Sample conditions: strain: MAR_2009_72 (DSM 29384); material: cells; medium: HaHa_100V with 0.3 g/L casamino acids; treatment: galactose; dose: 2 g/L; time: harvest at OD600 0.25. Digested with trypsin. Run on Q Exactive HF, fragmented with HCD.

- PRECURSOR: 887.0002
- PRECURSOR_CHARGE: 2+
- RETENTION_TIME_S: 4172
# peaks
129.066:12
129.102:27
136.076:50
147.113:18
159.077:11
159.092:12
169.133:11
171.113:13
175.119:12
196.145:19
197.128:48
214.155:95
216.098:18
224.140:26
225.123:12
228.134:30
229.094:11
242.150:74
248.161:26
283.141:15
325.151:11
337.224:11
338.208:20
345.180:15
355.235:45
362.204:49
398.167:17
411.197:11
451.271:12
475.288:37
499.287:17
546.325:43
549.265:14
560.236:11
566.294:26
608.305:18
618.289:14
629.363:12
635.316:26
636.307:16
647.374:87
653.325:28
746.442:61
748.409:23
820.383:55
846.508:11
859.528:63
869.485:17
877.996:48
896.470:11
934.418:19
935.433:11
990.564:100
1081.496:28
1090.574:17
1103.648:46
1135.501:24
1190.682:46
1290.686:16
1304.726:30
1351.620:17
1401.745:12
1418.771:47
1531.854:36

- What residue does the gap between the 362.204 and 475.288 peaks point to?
  Peak-to-peak difference 113.084; matches leucine or isoleucine (L/I), residue mass 113.084.

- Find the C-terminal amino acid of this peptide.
  It is lysine (K).

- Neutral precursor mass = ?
  Take the m/z, subtract 1.00728, multiply what remains by 2, and you get 1771.986 Da.

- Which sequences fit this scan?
  QLLNNSLMLVTALNTK
Probability correct: 0.99

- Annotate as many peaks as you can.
  y1 (147.11), y2 (248.16), y3 (362.20), y4 (475.29), y5 (546.33), y6 (647.37), y7 (746.44), y8 (859.53), y9 (990.56), y10 (1103.65), y11 (1190.68), y12 (1304.73), y13 (1418.77), y14 (1531.85), b2 (242.15), b3 (355.24), y1-H2O (129.10), y3-NH3 (345.18), y6-H2O (629.36), y13-NH3 (1401.75), b2-H2O (224.14), b2-NH3 (225.12), b3-H2O (337.22), b3-NH3 (338.21), b4-H2O (451.27), b5-NH3 (566.29), b6-NH3 (653.33), b8-H2O (896.47), a2 (214.16), p-H2O++ (878.00), int NT (216.10), int LN (228.13), int NN (229.09)

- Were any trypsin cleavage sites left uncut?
  The peptide contains none.